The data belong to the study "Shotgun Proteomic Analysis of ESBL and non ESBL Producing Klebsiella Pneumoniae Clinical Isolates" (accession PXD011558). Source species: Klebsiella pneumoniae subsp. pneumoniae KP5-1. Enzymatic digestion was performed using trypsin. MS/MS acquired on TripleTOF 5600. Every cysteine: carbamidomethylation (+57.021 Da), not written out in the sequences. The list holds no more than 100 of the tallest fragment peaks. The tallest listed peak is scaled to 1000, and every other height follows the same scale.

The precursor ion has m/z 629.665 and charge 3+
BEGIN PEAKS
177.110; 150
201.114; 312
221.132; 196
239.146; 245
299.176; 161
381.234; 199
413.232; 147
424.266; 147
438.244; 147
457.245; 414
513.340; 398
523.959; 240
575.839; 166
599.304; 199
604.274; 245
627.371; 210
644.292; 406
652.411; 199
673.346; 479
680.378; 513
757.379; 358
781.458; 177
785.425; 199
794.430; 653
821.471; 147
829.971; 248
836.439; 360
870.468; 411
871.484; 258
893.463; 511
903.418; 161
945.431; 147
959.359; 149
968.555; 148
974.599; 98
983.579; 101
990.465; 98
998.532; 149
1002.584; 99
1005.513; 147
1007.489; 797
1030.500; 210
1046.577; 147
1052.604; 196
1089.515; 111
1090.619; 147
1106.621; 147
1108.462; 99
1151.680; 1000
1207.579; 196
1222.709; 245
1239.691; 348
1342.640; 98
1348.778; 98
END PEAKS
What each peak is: {"y5": 513.340, "y6 +C": 673.346, "y7 +Y": 836.439, "y8 +G": 893.463, "y9 +N": 1007.489, "y11 +TV": 1207.579, "y15^2+": 794.430, "y16^2+ +A": 829.971, "b7": 680.378, "b8 +T": 781.458, "y9-17": 990.465, "y10-17": 1089.515, "y15-18^2+": 785.425, "a7": 652.411}
Peptide matches: {"DLAPLGITVNGYCPGIVK": "99%"}
Elemental formula: C85H139N21O25S
Neutral mass: 1885.973 Da
Order not fixed by the main ion series: D1-L2, P4-I7, P14-K18